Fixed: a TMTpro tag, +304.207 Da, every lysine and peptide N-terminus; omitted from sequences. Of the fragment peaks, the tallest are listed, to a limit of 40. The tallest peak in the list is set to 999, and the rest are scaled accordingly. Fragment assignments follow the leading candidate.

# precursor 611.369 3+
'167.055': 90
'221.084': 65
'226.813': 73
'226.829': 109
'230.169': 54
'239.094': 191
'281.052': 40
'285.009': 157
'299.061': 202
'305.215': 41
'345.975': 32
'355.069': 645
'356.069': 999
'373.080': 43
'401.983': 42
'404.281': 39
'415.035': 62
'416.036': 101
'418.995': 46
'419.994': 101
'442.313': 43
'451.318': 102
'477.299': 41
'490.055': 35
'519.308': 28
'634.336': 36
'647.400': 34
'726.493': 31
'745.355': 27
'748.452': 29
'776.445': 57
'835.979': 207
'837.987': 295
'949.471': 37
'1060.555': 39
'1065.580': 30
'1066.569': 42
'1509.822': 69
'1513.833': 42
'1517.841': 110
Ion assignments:
305.215: whole tag
404.281: b1
442.313: y2^2
451.318: y1
519.308: b2
634.336: b3
949.471: b6
Match: VDDISDKK
Certainty: high
Other possibilities: none
PTMs: only the fixed ones; Chemical formula: C62[13C]21H141N13[15N]6O25; Source protein: Uncharacterized protein (Bd2509, Q6MKA0); Taxon: Bdellovibrio bacteriovorus; Observed mass: 1831.085 Da

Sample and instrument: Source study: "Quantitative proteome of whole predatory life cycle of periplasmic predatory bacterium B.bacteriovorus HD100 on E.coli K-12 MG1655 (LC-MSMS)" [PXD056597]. Material from Bdellovibrio bacteriovorus HD100 was analysed. Recorded for this sample: strain: HD100 and K-12 MG1655; material: cell pellet; genotype: wild type; medium: Ca/HEPES buffer. The peptides result from digestion with trypsin. The data come from Orbitrap Fusion Lumos.